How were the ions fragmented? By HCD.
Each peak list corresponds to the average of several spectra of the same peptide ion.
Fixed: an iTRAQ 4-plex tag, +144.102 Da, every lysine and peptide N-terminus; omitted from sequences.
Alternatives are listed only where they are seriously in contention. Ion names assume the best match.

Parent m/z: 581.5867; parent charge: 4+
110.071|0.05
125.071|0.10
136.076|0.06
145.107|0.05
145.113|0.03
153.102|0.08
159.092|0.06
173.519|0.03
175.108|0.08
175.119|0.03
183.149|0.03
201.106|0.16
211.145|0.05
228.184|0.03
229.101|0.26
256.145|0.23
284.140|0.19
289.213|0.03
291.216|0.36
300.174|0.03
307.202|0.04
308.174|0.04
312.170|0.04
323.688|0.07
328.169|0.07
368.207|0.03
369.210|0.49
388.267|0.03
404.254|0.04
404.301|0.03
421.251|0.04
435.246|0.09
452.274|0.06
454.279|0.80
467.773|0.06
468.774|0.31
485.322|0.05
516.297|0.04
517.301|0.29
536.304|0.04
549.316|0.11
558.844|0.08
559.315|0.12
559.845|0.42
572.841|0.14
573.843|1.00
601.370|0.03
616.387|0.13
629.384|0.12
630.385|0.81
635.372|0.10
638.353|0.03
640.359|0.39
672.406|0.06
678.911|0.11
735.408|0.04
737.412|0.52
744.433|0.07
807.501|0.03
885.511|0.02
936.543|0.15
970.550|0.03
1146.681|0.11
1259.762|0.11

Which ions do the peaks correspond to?
291.22: y1 | 454.28: y2 | 640.36: y3 | 737.41: y4 | 369.21: y4²⁺ | 308.17: b1 | 807.50: b4 | 404.25: b4²⁺ | 936.54: b5 | 468.77: b5²⁺ | 517.30: b6²⁺ | 1146.68: b7 | 573.84: b7²⁺ | 1259.76: b8 | 630.39: b8²⁺ | 678.91: b9²⁺ | 744.43: b10²⁺ | 312.17: y3-NH3²⁺ | 183.15: int(PL-CO) | 201.11: int(PM-CO) | 211.15: int(PL) | 229.10: int(PM) | 256.15: int(PW-CO) | 284.14: int(PW) | 328.17: int(PMV) | 516.30: int(NKE) | 629.38: int(INKE) | 136.08: immonium Y | 159.09: immonium W | 145.11: intact tag

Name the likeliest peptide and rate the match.
YINKEPLIPMVPWYK (almost certain)

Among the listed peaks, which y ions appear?
y1, y2, y3 and y4.